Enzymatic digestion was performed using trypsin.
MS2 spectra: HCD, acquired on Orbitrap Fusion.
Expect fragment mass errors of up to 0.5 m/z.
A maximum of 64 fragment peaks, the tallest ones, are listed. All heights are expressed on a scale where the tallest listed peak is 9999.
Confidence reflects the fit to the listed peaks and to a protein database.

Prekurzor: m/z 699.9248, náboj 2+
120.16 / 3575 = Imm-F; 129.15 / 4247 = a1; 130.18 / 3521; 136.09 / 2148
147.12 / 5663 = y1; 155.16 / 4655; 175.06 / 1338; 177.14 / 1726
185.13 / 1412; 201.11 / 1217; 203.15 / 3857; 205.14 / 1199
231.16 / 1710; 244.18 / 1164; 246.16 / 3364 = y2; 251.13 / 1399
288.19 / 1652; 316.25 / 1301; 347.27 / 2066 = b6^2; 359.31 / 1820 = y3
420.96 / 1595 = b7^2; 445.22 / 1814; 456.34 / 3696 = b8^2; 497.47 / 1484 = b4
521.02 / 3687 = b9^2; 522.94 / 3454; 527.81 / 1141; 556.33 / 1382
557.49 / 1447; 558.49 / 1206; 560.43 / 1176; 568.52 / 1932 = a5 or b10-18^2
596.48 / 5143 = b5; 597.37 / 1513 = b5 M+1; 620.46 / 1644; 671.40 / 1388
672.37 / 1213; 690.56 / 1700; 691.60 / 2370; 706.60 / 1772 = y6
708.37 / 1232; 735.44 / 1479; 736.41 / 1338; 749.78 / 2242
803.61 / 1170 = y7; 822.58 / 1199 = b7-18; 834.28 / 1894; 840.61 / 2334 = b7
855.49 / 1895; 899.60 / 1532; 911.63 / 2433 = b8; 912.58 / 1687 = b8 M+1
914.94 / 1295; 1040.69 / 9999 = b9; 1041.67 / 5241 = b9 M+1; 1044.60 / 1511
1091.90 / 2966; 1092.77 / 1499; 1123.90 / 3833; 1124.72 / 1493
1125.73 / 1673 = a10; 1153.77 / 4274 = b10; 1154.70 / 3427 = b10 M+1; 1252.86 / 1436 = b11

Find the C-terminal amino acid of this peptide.
K (lysine).

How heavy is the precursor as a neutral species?
It is 1397.835 Da, since (m/z − 1.00728) × 2 gives that value.

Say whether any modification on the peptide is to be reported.
None.

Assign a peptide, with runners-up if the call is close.
1. RIVQVPFAELVK	high

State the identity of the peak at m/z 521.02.
Ion b9^2 is the peak at m/z 521.02: the first 9 residues (RIVQVPFAE), charge 2+.

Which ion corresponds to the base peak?
You are looking at b9 at m/z 1040.69, which corresponds to the first 9 residues (RIVQVPFAE), charge 1+.

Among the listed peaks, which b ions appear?
b4, b5, b6, b7, b8, b9, b10 and b11.

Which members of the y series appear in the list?
y1, y2, y3, y6 and y7.